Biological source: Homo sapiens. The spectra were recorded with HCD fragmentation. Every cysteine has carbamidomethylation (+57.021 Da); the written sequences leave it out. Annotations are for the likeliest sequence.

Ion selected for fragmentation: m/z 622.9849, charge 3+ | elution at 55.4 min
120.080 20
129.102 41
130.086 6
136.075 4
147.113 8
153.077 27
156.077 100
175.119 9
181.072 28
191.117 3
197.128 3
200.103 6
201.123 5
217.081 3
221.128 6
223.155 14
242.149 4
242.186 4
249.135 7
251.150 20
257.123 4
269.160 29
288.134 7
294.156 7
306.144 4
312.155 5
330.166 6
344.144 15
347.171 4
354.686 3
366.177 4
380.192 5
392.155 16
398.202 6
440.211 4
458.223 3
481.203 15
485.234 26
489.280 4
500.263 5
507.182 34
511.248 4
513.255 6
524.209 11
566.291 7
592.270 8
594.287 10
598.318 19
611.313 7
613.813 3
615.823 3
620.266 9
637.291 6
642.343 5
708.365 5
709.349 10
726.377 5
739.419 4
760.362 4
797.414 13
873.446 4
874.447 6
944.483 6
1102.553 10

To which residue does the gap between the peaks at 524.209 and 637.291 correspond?
The step is 113.082; leucine or isoleucine (L/I) has residue mass 113.084 and matches it.

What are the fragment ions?
mz,ion
120.080,imm(F)
153.077,a1
156.077,y1
181.072,b1
200.103,int AQ
201.123,int LS
217.081,int SE
242.149,int QL
242.186,int LK
251.150,y2-H2O
269.160,y2
288.134,int GTF-H2O
294.156,b2
306.144,int GTF
312.155,int LSE-H2O
330.166,int LSE
344.144,int LDD
347.171,int FAQ
354.686,y6-H2O^2
380.192,y3-H2O
398.202,y3
458.223,int QLSE
485.234,y4
524.209,b4
598.318,y5
615.823,y11^2
637.291,b5
708.365,y6-H2O
709.349,y6-NH3
726.377,y6
797.414,y7
944.483,y8
1102.553,y10

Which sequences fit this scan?
[Carbamyl]-HLDDLKGTFAQLSELH - confident

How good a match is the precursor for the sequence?
Calc. m/z 622.9830, error +3.0 ppm.

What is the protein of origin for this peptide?
Hemoglobin subunit gamma-2 (HBG2, P69892), residues 78 to 93 (shared; other genes: 1).

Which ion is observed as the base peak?
mz=156.077; ion=y1; description=the last residue (H), charge 1+

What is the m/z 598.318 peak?
Identity of m/z 598.318: y5 - the last 5 residues (LSELH), charge 1+.